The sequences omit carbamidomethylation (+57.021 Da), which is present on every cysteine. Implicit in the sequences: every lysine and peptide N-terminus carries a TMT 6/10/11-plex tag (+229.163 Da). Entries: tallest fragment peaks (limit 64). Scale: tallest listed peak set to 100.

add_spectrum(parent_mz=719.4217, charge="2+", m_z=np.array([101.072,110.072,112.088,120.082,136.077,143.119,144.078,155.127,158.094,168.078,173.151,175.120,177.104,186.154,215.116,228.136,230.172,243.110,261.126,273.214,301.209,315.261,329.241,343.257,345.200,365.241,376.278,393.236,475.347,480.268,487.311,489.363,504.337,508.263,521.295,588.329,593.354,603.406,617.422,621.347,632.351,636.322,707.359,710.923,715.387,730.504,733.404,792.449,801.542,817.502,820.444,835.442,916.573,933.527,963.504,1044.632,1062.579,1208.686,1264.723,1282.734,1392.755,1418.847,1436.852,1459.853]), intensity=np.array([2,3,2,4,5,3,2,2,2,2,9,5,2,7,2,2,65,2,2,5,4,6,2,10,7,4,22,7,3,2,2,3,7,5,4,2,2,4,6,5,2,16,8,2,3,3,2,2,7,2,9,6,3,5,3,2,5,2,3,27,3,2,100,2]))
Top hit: DYLVDQVK, probability 0.99
Mods: only the fixed ones | Formula: C60[13C]8H110N12[15N]2O19 | Theoretical neutral mass: 1436.8281 Da | Share of listed intensity explained: 30% | From protein: Thiol:disulfide interchange protein (H16_A0161, Q0KFA8) | Protein's organism: Cupriavidus necator | Specificity: one end was not made by the enzyme | Order taken from the database: V4-D5
Fragment ions:
376.278,y1+
475.347,y2+
603.406,y3+
817.502,y5+
345.200,b1+
508.263,b2+
621.347,b3+
835.442,b5+
963.504,b6+
1062.579,b7+
480.268,a2+
593.354,a3+
101.072,Imm-Q
136.077,Imm-Y
230.172,tag ion

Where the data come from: Sample organism: Cupriavidus necator H16. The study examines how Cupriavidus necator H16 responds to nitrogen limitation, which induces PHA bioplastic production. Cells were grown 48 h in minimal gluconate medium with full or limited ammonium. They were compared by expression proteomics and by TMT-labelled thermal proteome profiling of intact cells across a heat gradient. Sample details: strain: H16; material: cells. Cleaved with trypsin. Mass spectrometer used: Q Exactive. Note that fragments of known charge are reported as if singly charged.